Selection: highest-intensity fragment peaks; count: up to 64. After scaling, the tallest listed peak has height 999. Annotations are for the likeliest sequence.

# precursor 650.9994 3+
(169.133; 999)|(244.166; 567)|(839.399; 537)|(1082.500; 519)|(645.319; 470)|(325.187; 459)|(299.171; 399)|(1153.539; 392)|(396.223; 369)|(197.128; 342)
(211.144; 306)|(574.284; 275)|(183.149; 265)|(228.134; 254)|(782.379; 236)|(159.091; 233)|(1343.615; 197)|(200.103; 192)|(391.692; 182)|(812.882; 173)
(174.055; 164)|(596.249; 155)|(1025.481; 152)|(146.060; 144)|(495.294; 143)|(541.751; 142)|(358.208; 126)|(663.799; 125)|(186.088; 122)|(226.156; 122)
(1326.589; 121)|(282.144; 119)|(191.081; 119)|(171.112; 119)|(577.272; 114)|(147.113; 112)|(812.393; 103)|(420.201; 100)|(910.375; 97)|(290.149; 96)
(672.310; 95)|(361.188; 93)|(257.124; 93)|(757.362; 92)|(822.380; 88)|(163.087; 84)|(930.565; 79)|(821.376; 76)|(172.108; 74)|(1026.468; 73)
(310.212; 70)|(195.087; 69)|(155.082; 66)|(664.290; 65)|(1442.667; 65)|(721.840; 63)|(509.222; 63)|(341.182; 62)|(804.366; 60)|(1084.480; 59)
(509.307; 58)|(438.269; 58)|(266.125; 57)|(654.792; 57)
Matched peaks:
147.113: y1
244.166: y2
358.208: y3
574.284: y5
645.319: y6
782.379: y7
391.692: y7^2
839.399: y8
420.201: y8^2
1025.481: y9
1082.500: y10
541.751: y10^2
1153.539: y11
577.272: y11^2
1343.615: y12
672.310: y12^2
1442.667: y13
721.840: y13^2
757.362: y14^2
211.144: b2
310.212: b3
438.269: b4
509.307: b5
226.156: y2-H2O
341.182: y3-NH3
822.380: y8-NH3
1326.589: y12-NH3
663.799: y12-NH3^2
812.393: y15-H2O^2
812.882: y15-NH3^2
183.149: a2
169.133: int PV-CO
171.112: int AV
172.108: int QA-CO
195.087: int GH
197.128: int PV
200.103: int QA
228.134: int VQ
266.125: int GHA
290.149: int VW[Trp->Kynurenin]
299.171: int VQA
325.187: int PVQ
361.188: int AVW[Trp->Kynurenin]
396.223: int PVQA
495.294: int PVQAV
159.091: imm. W
Top candidate: IPVQAVW[Trp->Kynurenin]AGWGHASENPK
Confidence: strong, 90%
Monoisotopic mass: 1949.9748 Da; Precursor error: +0.8 ppm; Bonds covered: 15 of 17; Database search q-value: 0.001; Precursor neutral mass: 1949.976 Da

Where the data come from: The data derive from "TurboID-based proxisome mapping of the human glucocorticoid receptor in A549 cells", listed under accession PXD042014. The biological material was derived from Homo sapiens. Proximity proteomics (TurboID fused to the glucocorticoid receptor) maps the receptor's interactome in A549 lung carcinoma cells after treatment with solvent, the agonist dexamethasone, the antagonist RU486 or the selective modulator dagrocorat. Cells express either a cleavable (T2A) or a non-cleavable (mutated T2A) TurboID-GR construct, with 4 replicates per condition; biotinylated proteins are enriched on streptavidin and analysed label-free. Digestion protease: trypsin. Mass spectrometer: Q Exactive HF. Fragmentation method: HCD.